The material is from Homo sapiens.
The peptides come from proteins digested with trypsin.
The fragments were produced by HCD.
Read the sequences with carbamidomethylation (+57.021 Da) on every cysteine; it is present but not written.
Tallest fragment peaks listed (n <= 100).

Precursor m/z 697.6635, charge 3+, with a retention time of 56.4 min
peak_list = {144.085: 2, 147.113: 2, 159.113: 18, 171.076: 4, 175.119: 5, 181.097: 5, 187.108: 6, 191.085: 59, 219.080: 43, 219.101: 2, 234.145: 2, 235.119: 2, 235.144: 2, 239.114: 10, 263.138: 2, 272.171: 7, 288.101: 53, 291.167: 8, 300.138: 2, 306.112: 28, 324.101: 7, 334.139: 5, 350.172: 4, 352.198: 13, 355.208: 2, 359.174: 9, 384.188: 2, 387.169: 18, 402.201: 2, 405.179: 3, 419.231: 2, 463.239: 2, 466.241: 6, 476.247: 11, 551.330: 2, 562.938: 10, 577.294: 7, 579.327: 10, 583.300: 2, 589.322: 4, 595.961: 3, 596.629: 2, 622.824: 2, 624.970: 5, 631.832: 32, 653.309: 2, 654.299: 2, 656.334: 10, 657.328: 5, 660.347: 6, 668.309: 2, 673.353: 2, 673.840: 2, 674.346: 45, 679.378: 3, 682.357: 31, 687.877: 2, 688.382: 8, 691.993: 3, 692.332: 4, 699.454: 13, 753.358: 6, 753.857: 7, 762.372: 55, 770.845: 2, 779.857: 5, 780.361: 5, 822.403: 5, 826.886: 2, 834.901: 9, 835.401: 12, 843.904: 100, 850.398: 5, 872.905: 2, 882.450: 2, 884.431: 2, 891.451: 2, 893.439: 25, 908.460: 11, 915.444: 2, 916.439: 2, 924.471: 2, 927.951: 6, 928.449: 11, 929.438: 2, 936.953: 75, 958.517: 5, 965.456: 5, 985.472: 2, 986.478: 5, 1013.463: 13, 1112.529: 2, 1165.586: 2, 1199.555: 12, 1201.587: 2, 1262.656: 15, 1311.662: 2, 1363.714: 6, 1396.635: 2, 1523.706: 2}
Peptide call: SMSVYCTPTRPHPTGQGSK
Conf.: secure
Mods: only the fixed ones
Error: +0.6 ppm
Intensity explained: 76%
From protein: Sarcoplasmic/endoplasmic reticulum calcium ATPase 3 (ATP2A3, Q93084)
Marked peaks:
147.113 → y1
159.113 → internal SV-CO
187.108 → internal SV
191.085 → a2
219.080 → b2
234.145 → y2
235.119 → internal PH
235.144 → internal VY-CO
263.138 → internal VY
288.101 → b3-H2O
291.167 → y3
306.112 → b3
324.101 → internal YC
350.172 → internal SVY
355.208 → internal PTR
384.188 → internal PTGQ
387.169 → b4-H2O
402.201 → y4-NH3
405.179 → b4
476.247 → y5
577.294 → y6
589.322 → internal PTRPH
595.961 → y16³⁺
622.824 → y12-H2O²⁺
624.970 → y17³⁺
631.832 → y12²⁺
656.334 → y7-H2O
673.353 → y13-H2O²⁺
673.840 → y13-NH3²⁺
674.346 → y7
682.357 → y13²⁺
691.993 → precursor-NH3³⁺
692.332 → precursor-NH3³⁺ iso1
753.857 → y14-NH3²⁺
762.372 → y14²⁺
834.901 → y15-H2O²⁺
835.401 → y15-H2O²⁺ iso1
843.904 → y15²⁺
884.431 → y16-H2O²⁺
893.439 → y16²⁺
908.460 → y9
927.951 → y17-H2O²⁺
928.449 → y17-NH3²⁺
936.953 → y17²⁺
1262.656 → y12
1363.714 → y13